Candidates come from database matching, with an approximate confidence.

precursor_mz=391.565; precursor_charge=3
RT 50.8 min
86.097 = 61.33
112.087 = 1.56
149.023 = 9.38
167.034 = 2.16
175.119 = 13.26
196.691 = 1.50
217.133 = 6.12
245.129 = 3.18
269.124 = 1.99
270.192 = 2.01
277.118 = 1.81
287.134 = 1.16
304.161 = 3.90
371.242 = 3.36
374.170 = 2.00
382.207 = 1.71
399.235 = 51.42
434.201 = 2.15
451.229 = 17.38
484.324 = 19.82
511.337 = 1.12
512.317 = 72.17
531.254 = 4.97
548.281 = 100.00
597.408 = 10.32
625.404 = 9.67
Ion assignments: y1 (175.119); y2 (304.161); y3 (451.229); y4 (548.281); b2 (270.192); b3 (399.235); b4 (512.317); b5 (625.404); y2-NH3 (287.134); y3-NH3 (434.201); y4-NH3 (531.254); b3-NH3 (382.207); a3 (371.242); a4 (484.324); a5 (597.408); PF-CO internal (217.133); PF internal (245.129); FE internal (277.118); PFE internal (374.170); immonium L/I (86.097); immonium R-NH3 (112.087)
Possible sequences: {"RLEILPFER": "high, 99%"}
Chemical formula: C54H89N15O14
Calculated monoisotopic mass: 1171.6713 Da
Share of listed intensity explained: 96%
Bonds covered: 7 of 8
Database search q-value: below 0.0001
Source protein: DNA ligase (SMACR_00082, A0A8S8ZKB7)
Order not fixed by the main ion series: R1-L2

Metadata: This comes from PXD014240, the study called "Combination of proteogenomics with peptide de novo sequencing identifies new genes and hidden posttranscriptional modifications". The sample was prepared from Sordaria macrospora. Sample details: strain: R19027 (wild type); genotype: wild type; genome: PRJNA391581; material: mycelium; time: 7 days; medium: BMM liquid medium; method: trypsin digestion, pH 8. Enzymatic digestion was performed using trypsin.